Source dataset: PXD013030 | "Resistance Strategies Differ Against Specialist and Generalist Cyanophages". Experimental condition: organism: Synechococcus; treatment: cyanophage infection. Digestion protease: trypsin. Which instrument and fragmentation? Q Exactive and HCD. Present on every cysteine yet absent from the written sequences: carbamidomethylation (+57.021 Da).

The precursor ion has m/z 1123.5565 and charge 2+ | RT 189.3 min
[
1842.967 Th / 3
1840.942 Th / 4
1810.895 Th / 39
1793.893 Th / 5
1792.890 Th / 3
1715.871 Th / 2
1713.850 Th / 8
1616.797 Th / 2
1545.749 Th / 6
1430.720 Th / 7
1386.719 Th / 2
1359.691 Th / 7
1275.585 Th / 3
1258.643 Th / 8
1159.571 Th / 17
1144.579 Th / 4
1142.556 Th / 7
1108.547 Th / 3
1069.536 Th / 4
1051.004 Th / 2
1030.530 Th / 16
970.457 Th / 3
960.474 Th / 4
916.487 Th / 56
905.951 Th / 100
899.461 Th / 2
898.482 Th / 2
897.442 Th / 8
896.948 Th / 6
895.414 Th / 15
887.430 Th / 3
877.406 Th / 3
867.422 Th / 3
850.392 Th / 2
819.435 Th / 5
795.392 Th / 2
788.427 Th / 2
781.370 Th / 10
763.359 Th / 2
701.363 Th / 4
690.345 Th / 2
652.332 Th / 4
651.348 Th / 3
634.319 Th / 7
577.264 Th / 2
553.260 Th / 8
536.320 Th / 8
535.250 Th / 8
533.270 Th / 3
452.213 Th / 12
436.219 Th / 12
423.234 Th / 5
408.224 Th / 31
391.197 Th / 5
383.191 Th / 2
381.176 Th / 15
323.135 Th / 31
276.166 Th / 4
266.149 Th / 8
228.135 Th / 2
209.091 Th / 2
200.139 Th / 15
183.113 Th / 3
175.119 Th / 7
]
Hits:
#1 (-17.03)-QPNIPPADATVENPPADLFTR: high, 99%
Chemical formula: C100H152N26O33 | Calculated monoisotopic mass: 2245.1015 Da | Explained intensity: 84% | Cleavages seen: 18 of 20 | Observed mass: 2245.098 Da | Residues whose order the peaks leave open: Q1-P2, P15-A16
Peak annotations:
[
1842.967 Th / 3 [unassigned]
1840.942 Th / 4 [unassigned]
1810.895 Th / 39 [y17]
1793.893 Th / 5 [y17-H2O iso1]
1792.890 Th / 3 [y17-H2O]
1715.871 Th / 2 [unassigned]
1713.850 Th / 8 [y16]
1616.797 Th / 2 [y15]
1545.749 Th / 6 [y14]
1430.720 Th / 7 [y13]
1386.719 Th / 2 [unassigned]
1359.691 Th / 7 [y12]
1275.585 Th / 3 [unassigned]
1258.643 Th / 8 [y11]
1159.571 Th / 17 [y10]
1144.579 Th / 4 [unassigned]
1142.556 Th / 7 [y10-NH3]
1108.547 Th / 3 [unassigned]
1069.536 Th / 4 [b11-H2O]
1051.004 Th / 2 [unassigned]
1030.530 Th / 16 [y9]
970.457 Th / 3 [b10-H2O]
960.474 Th / 4 [unassigned]
916.487 Th / 56 [y8]
905.951 Th / 100 [y17^2]
899.461 Th / 2 [y8-NH3]
898.482 Th / 2 [y8-H2O]
897.442 Th / 8 [y17-NH3^2]
896.948 Th / 6 [y17-H2O^2]
895.414 Th / 15 [unassigned]
887.430 Th / 3 [b9]
877.406 Th / 3 [unassigned]
867.422 Th / 3 [unassigned]
850.392 Th / 2 [unassigned]
819.435 Th / 5 [y7]
795.392 Th / 2 [unassigned]
788.427 Th / 2 [unassigned]
781.370 Th / 10 [unassigned]
763.359 Th / 2 [unassigned]
701.363 Th / 4 [b7]
690.345 Th / 2 [unassigned]
652.332 Th / 4 [unassigned]
651.348 Th / 3 [y5]
634.319 Th / 7 [y5-NH3]
577.264 Th / 2 [unassigned]
553.260 Th / 8 [PPADAT internal]
536.320 Th / 8 [y4]
535.250 Th / 8 [unassigned]
533.270 Th / 3 [b5]
452.213 Th / 12 [PPADA internal]
436.219 Th / 12 [b4]
423.234 Th / 5 [y3]
408.224 Th / 31 [a4]
391.197 Th / 5 [unassigned]
383.191 Th / 2 [unassigned]
381.176 Th / 15 [PPAD internal]
323.135 Th / 31 [b3]
276.166 Th / 4 [y2]
266.149 Th / 8 [PPA internal]
228.135 Th / 2 [NI internal]
209.091 Th / 2 [b2]
200.139 Th / 15 [NI-CO internal]
183.113 Th / 3 [unassigned]
175.119 Th / 7 [y1]
]